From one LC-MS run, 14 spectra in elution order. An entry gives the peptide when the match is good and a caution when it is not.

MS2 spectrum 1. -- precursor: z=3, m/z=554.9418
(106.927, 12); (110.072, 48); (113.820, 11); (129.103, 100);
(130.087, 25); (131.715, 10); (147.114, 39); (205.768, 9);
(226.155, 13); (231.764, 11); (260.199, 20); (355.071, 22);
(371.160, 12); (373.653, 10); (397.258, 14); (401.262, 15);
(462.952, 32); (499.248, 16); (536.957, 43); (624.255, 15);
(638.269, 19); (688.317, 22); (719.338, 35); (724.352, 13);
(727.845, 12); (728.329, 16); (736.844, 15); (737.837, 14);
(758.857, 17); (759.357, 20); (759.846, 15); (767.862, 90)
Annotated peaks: 147.114: y1 +K | 260.199: y2 +L | 397.258: y3 +H | 719.338: y13^2+ | 767.862: y14^2+ +P | 226.155: b2 +KP | 499.248: b5 +SAD | 758.857: b14^2+ | 129.103: y1-18 | 130.087: y1-17 | 759.357: y14-17^2+ | 371.160: int PSAD | 110.072: immonium H
Possible identities:
1) KPSADSTEATQQHLK with a sodium ion in place of a proton (+21.982 Da); the site is not settled (prob. 0.40)

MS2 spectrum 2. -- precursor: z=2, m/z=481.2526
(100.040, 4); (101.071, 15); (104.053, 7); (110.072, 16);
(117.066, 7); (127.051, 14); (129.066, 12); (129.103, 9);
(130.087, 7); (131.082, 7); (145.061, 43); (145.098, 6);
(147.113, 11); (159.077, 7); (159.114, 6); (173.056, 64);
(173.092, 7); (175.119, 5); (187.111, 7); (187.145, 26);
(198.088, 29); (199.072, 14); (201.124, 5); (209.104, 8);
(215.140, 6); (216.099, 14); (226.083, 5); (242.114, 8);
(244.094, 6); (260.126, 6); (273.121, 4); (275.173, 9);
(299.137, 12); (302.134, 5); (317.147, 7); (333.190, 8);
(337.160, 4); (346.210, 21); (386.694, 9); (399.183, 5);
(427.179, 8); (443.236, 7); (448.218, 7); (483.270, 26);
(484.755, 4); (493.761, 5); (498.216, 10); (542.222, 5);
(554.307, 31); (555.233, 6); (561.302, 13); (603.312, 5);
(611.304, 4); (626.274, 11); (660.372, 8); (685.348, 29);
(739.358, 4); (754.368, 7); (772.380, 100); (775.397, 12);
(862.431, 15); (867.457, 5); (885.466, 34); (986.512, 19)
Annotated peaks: 175.119: y1 +R | 333.190: y3 +AS | 448.218: y4 +N(+0.98) | 561.302: y5 +L | 660.372: y6 +V | 775.397: y7 +D | 862.431: y8 +S | 187.111: b2 +VS | 302.134: b3 +D | 216.099: y4-17^2+ | 611.304: b6-18 | 159.114: a2
Possible identities:
1) VSDVLN(+0.98)ASR (prob. 0.90)
Modifications: deamidation on N6
Source protein: ATP synthase subunit 4, mitochondrial (ATP4, P05626)
Stretches of unproven order: A7-S8

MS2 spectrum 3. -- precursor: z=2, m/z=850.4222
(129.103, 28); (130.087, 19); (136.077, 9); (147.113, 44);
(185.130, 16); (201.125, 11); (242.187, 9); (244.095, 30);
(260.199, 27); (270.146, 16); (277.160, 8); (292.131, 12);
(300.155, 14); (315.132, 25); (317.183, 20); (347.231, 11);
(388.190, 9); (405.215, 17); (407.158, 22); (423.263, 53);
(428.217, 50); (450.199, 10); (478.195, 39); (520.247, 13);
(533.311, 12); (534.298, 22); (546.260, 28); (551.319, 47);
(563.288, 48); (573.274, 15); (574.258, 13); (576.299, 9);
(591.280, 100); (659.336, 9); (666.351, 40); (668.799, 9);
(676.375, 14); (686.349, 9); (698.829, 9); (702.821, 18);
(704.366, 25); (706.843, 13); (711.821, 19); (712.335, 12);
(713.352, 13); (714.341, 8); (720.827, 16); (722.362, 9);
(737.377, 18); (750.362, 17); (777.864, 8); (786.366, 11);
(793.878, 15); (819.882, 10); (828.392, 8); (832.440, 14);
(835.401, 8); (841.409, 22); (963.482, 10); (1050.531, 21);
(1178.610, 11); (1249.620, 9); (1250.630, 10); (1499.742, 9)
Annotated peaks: 147.113: y1 +K | 260.199: y2 +I | 347.231: y3 +S | 713.352: y6 +E(+21.98)NT | 963.482: y8 +HL | 1050.531: y9 +S | 1249.620: y11 +AQ | 706.843: y12^2+ +Y | 750.362: y13^2+ +S | 793.878: y14^2+ +S | 201.125: b2 +LS | 720.827: b13^2+ | 129.103: y1-18 | 130.087: y1-17 | 242.187: y2-18 | 270.146: b3-18 | 668.799: b12-17^2+ | 711.821: b13-18^2+ | 841.409: precursor-18^2+ | 450.199: int SYAQ | 136.077: immonium Y | 1250.630: y11 M+1
Possible identities:
1) LSSYAQSHLENTSIK, carrying a sodium ion in place of a proton (+21.982 Da) at an undetermined site (prob. 0.90)
Source protein: Rotenone-insensitive NADH-ubiquinone oxidoreductase, mitochondrial (NDI1, P32340)

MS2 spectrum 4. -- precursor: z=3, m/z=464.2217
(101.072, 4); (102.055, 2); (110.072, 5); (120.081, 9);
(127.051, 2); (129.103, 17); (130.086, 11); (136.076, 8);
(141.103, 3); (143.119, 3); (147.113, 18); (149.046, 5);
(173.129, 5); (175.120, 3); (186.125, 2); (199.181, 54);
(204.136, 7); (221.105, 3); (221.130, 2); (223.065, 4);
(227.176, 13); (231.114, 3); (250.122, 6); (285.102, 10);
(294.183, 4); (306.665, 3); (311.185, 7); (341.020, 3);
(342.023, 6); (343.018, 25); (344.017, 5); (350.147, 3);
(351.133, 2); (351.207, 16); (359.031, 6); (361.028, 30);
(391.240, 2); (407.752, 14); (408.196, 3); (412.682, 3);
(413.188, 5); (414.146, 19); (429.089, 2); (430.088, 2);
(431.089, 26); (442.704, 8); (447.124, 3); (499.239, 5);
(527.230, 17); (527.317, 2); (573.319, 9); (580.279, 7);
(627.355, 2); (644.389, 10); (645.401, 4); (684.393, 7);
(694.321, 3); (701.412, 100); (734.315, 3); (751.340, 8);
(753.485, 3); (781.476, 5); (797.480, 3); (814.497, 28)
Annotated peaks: 147.113: y1 +K | 204.136: y2 +G | 351.207: y3 +F | 580.279: y5 +NN(+0.98) | 694.321: y6 +N | 751.340: y7 +G | 285.102: b2 +M(+15.99)H | 414.146: b3 +E | 527.230: b4 +L | 129.103: y1-18 | 130.086: y1-17 | 186.125: y2-18 | 734.315: y7-17 | 221.105: b2-64 | 350.147: b3-64 | 499.239: a4 | 102.055: immonium E | 110.072: immonium H | 120.081: immonium F
Possible identities:
1) M(+15.99)HELIGNNN(+0.98)FGK (prob. 0.70)
2) M(+15.99)HELIGNN(+0.98)NFGK (prob. 0.25)
Too few site-determining ions to place the modification firmly.
Source protein: Large ribosomal subunit protein mL49 (IMG2, P25642)

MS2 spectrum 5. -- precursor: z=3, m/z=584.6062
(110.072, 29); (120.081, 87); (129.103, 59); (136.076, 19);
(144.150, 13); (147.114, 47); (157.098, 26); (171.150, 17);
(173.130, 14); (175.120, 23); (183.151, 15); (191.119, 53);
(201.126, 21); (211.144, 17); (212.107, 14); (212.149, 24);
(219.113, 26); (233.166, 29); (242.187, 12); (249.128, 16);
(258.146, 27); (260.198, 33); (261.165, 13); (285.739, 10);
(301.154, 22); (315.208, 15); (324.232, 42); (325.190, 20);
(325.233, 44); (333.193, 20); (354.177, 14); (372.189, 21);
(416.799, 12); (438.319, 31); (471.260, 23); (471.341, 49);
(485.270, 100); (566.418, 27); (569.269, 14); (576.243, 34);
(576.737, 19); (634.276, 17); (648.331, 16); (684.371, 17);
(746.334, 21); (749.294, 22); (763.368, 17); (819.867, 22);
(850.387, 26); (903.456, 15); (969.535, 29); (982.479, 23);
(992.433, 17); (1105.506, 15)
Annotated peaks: 147.114: y1 +K | 634.276: y5 | 749.294: y6 +N(+0.98) | 992.433: y8 +DK | 1105.506: y9 +L | 746.334: y12^2+ +EEQ | 819.867: y13^2+ +F | 261.165: b2 +LF | 129.103: y1-18 | 258.146: y2-18 | 372.189: b3-18 | 233.166: a2 | 120.081: immonium F
Possible identities:
1) LFEEQLDKN(+0.98)NEDEK (prob. 0.90)
2) LFEEQLDKNN(+0.98)EDEK (prob. 0.05)
Too few site-determining ions to place the modification firmly.
Modifications: deamidation on N9
Source protein: Mitochondrial import receptor subunit TOM70 (TOM70, P07213)
Stretches of unproven order: E3-Q5, D7-K8, N10-E13

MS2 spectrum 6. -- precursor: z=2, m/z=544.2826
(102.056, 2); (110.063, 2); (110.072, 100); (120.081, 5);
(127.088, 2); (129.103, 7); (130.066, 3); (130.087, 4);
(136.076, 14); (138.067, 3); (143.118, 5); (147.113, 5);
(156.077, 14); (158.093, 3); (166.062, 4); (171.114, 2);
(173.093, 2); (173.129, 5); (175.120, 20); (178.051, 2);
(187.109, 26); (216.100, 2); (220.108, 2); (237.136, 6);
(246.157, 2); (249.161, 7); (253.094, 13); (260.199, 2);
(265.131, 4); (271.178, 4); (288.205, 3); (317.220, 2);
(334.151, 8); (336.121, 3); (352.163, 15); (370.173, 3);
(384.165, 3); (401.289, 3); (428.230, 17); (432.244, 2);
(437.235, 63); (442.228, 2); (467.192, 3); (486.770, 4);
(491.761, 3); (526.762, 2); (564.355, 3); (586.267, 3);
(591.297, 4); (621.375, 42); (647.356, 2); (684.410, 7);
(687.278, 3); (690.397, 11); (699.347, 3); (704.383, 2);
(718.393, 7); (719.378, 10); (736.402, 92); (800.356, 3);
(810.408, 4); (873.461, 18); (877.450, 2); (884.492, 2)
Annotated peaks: 175.120: y1 +R | 288.205: y2 +L | 401.289: y3 +I | 564.355: y4 +Y | 621.375: y5 +G | 736.402: y6 +N(+0.98) | 873.461: y7 +H | 437.235: y7^2+ | 486.770: y8^2+ +V | 352.163: b3 +DVH | 467.192: b4 +N(+0.98) | 687.278: b6 +GY | 800.356: b7 +I | 158.093: y1-17 | 271.178: y2-17 | 719.378: y6-17 | 334.151: b3-18 | 187.109: a2 | 237.136: int VH | 253.094: int HN(+0.98) | 336.121: int N(+0.98)GY | 110.072: immonium H | 136.076: immonium Y
Possible identities:
1) DVHN(+0.98)GYILR (prob. 0.99)
Modifications: deamidation on N4
Stretches of unproven order: none

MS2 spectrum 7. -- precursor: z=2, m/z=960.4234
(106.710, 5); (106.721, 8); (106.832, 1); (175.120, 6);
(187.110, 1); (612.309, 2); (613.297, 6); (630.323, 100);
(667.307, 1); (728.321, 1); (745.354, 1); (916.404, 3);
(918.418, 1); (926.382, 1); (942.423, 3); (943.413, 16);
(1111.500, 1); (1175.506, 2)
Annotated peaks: 667.307: y6 | 1175.506: y10 | 187.110: b2 +SV | 1111.500: y10-64 | 728.321: b7-17
Possible identities:
1) SVIDESNPTYM(+15.99)GQYN(+0.98)GK (prob. 0.45)

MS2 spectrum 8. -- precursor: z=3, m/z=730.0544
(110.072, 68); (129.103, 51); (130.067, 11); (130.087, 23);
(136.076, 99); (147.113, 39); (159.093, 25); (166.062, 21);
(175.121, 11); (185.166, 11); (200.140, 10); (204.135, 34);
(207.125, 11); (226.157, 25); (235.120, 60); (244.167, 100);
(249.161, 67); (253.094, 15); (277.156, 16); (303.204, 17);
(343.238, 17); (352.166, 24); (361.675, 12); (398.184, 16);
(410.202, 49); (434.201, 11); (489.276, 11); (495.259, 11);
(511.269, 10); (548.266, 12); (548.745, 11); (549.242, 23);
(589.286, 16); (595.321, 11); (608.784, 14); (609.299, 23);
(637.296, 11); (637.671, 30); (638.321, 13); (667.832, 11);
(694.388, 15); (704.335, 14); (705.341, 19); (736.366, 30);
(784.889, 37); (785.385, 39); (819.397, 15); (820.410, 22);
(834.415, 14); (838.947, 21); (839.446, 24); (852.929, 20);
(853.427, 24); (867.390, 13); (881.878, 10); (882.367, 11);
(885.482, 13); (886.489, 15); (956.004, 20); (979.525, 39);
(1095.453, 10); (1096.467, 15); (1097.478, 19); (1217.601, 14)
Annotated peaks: 147.113: y1 +K | 244.167: y2 +P | 343.238: y3 +V | 595.321: y5 +HD | 694.388: y6 +V | 979.525: y9 +GLD | 838.947: y15^2+ | 956.004: y17^2+ +PH | 637.671: y17^3+ | 277.156: b2 +LY | 511.269: b4 +PH | 129.103: y1-18 | 130.087: y1-17 | 226.157: y2-18 | 249.161: a2 | 398.184: int YPH | 110.072: immonium H | 136.076: immonium Y | 839.446: y15^2+ M+1
Possible identities:
1) LYPHYIGHNLGLDVHDVPK picked at isotope +1 (prob. 0.99)
Modifications: none
Source protein: Intermediate cleaving peptidase 55 (ICP55, P40051)
Stretches of unproven order: L1-Y2, P3-H4, Y5-L10, G11-D13, H15-D16

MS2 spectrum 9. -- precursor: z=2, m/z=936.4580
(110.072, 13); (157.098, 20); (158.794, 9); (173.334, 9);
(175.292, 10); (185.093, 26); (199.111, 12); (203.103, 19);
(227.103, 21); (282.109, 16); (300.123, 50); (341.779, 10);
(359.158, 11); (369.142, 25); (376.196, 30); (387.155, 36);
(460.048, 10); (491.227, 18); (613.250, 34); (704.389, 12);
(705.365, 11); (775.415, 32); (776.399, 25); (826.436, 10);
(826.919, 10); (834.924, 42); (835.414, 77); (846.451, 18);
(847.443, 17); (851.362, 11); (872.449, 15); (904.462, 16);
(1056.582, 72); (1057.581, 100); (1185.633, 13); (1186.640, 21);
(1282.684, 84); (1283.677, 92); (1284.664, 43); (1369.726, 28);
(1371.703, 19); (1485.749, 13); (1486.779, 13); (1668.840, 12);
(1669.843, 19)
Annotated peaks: 376.196: y3 +SNR | 491.227: y4 +N(+0.98) | 705.365: y6 +TL | 776.399: y7 +A | 847.443: y8 +A | 1057.581: y10 +PL | 1186.640: y11 +E | 1283.677: y12 +P | 1485.749: y14 +DS | 1669.843: y16 +PS | 835.414: y16^2+ | 203.103: b2 +TT | 185.093: b2-18 | 282.109: int PSD-18 | 300.123: int PSD | 387.155: int PSDS | 613.250: int PSDSPE
Possible identities:
1) TTPSDSPEPLAATLN(+0.98)SNR (prob. 0.85)
Modifications: deamidation on N15
Source protein: Pentamidine resistance factor, mitochondrial (PNT1, P38969)
Stretches of unproven order: P3-S4, D5-S6, P9-L10, T13-L14, S16-R18

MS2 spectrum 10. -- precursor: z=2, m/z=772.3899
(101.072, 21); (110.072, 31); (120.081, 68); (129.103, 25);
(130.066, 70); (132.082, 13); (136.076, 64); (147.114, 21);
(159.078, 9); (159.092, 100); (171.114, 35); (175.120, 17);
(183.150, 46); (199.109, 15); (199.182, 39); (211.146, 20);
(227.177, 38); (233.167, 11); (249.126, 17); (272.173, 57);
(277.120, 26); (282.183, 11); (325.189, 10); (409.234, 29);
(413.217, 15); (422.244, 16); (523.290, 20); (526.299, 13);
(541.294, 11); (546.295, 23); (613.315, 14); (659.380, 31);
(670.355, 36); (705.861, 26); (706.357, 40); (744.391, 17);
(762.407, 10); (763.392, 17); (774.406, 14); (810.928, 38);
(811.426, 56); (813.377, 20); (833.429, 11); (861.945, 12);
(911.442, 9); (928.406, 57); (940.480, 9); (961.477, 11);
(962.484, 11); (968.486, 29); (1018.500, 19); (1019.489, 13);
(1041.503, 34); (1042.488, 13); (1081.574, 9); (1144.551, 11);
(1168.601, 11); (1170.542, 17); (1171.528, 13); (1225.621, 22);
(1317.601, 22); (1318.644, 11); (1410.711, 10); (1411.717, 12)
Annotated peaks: 147.114: y1 +K | 413.217: y3 +HE | 526.299: y4 +L | 813.377: y7 +GDD | 928.406: y8 +N(+0.98) | 1041.503: y9 +I | 1170.542: y10 +E | 1317.601: y11 +F | 227.177: b2 +IL | 129.103: y1-18 | 199.182: a2 | 763.392: precursor-18^2+ | 110.072: immonium H | 120.081: immonium F
Possible identities:
1) ILFEIN(+0.98)GDDLHEK (prob. 0.99)
Modifications: deamidation on N6
Source protein: Large ribosomal subunit protein uL16m (MRPL16, P38064)
Stretches of unproven order: G7-D9, H11-E12

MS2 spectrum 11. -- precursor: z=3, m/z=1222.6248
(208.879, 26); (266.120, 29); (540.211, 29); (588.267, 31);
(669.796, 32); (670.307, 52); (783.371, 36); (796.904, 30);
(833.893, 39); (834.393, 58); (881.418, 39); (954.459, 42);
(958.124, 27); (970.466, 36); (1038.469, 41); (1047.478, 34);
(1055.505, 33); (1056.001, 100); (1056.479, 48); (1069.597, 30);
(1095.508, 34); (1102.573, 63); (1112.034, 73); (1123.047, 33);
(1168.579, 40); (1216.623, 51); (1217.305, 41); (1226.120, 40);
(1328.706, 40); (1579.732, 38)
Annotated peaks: 1102.573: y10 | 540.211: b5 | 1038.469: b9 | 588.267: b10^2+ +H | 669.796: b11^2+ +Y | 783.371: b13^2+ +LN | 833.893: b14^2+ +T | 954.459: b16^2+ +LQ | 1055.505: b18^2+ +SD | 1112.034: b19^2+ +L | 1168.579: b20^2+ +L | 881.418: b15-18^2+ | 1216.623: b21-17^2+ | 834.393: b14^2+ M+1 | 1056.001: b18^2+ M+1
Possible identities:
1) DTHADRLNDHYLNTLQSDLLLINYSHNAAVVK picked at isotope +2 (prob. 0.45)
2) DTHADRLNDHYLNTLQSDLLLINYSHN(+0.98)AAVVK picked at isotope +1 (prob. 0.25)
3) DTHADRLNDHYLNTLQSDLLLIN(+0.98)YSHNAAVVK picked at isotope +1 (prob. 0.20)
Deamidation and a 13C precursor both add about 1 Da.
Source protein: Large ribosomal subunit protein uL5m (MRPL7, P36519)

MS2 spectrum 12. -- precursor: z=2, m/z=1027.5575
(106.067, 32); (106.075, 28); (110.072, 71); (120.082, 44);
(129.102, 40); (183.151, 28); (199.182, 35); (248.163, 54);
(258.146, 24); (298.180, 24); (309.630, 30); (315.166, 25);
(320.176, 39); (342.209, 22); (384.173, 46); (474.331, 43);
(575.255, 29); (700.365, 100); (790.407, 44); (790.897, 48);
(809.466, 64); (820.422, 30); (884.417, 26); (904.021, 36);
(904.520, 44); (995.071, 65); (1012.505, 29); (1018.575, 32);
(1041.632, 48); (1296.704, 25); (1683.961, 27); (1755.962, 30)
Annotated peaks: 248.163: y2 +TK | 474.331: y4 +LL | 1041.632: y9 | 904.021: y15^2+ | 384.173: b3 +M(+15.99)VH | 884.417: b7 | 1012.505: b8 +K | 790.407: b13^2+ | 129.102: y1-18 | 320.176: b3-64 | 820.422: b7-64 | 995.071: precursor-64^2+ | 110.072: immonium H | 904.520: y15^2+ M+1
Possible identities:
1) M(+15.99)VHWNSIKPEIIDLLTK picked at isotope +1 (prob. 0.75)

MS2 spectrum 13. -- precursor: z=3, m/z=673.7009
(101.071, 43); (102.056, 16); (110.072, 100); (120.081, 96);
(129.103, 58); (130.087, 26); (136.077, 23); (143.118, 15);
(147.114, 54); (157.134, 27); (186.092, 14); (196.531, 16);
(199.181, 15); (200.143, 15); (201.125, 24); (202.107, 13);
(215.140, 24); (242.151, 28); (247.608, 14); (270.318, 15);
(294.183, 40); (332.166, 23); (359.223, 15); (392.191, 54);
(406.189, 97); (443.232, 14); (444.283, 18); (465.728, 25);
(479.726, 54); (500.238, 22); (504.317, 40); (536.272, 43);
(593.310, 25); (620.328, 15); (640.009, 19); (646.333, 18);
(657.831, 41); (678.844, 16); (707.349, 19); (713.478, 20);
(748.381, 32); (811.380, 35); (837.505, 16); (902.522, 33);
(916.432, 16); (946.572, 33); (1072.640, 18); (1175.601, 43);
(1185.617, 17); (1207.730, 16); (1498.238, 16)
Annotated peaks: 147.114: y1 +K | 294.183: y2 +F | 504.317: y4 +PL | 946.572: y8 | 500.238: b4 | 811.380: b7 +SSH | 406.189: b7^2+ | 479.726: b8^2+ +F | 536.272: b9^2+ +L | 129.103: y1-18 | 130.087: y1-17 | 748.381: b13-18^2+ | 201.125: int VT | 102.056: immonium E | 110.072: immonium H | 120.081: immonium F
Possible identities:
1) RDIDSSHFLLEVTPLFK picked at isotope +2 (prob. 0.90)
Modifications: none
Source protein: Cytochrome c mitochondrial import factor CYC2 (CYC2, P38909)
Stretches of unproven order: R1-D4, S5-H7, L10-T13, P14-L15

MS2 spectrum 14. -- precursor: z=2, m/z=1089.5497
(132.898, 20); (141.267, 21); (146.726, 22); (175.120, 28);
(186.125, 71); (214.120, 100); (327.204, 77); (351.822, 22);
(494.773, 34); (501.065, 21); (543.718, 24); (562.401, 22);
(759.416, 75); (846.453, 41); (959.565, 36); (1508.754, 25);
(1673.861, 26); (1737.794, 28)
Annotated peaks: 175.120: y1 +R | 759.416: y6 | 846.453: y7 +S | 1737.794: y15 | 214.120: b2 +NV | 327.204: b3 +I | 186.125: a2
Possible identities:
1) NVILDGSDFQELSPINM(+15.99)LR picked at isotope +1 (prob. 0.85)
2) NVILDGSDFQ(+0.98)ELSPINM(+15.99)LR (prob. 0.05)
Deamidation and a 13C precursor both add about 1 Da.
Modifications: oxidation on M17
Source protein: Mitochondrial distribution and morphology protein 34 (MDM34, P53083)
Stretches of unproven order: N1-V2, D5-L12, P14-L18

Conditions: The sample was prepared from Saccharomyces cerevisiae. The sample: material: mitochondria; genotype: fmp40 deletion; method: Orbitrap Exploris 480, DDA positive mode. enzyme=trypsin. Fragmentation method: HCD.